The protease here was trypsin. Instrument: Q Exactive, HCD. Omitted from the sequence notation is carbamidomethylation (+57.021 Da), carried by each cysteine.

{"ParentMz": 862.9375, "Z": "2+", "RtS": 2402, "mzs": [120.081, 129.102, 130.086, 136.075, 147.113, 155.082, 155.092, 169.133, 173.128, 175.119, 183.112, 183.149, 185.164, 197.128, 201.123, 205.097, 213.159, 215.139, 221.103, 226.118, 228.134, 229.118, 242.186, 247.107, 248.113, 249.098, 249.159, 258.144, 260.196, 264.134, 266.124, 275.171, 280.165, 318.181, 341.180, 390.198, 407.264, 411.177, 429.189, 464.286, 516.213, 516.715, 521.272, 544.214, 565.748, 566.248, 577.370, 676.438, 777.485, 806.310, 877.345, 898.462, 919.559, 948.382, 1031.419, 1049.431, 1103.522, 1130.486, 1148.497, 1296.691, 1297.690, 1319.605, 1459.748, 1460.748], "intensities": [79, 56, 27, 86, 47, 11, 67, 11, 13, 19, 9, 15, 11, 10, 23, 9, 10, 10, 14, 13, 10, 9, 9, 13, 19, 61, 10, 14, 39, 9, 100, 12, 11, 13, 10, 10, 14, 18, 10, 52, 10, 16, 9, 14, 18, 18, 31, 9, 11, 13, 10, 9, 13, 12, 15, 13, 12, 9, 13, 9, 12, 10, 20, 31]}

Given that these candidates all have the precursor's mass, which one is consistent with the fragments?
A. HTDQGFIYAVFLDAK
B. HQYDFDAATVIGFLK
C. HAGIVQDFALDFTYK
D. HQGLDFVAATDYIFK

B

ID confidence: high, 99%
Interpreted peaks:
- y1, 147.11
- y2, 260.20
- y3, 407.26
- y4, 464.29
- y5, 577.37
- y6, 676.44
- y7, 777.49
- y9, 919.56
- y12, 1296.69
- y13, 1459.75
- b2, 266.12
- b3, 429.19
- b4, 544.21
- b6, 806.31
- b7, 877.35
- b8, 948.38
- b9, 1049.43
- b10, 1148.50
- y1-H2O, 129.10
- y1-NH3, 130.09
- y2-H2O, 242.19
- b2-H2O, 248.11
- b2-NH3, 249.10
- b3-H2O, 411.18
- b9-H2O, 1031.42
- b9-H2O²⁺, 516.21
- b10-H2O, 1130.49
- b10-H2O²⁺, 565.75
- int. TV-CO, 173.13
- int. TV-H2O, 183.11
- int. VI-CO, 185.16
- int. TV, 201.12
- int. GF, 205.10
- int. VI, 213.16
- int. IGF, 318.18
- F immonium, 120.08
- Y immonium, 136.08
- b10-H2O²⁺ 13C, 566.25
- y12 13C, 1297.69
- y13 13C, 1460.75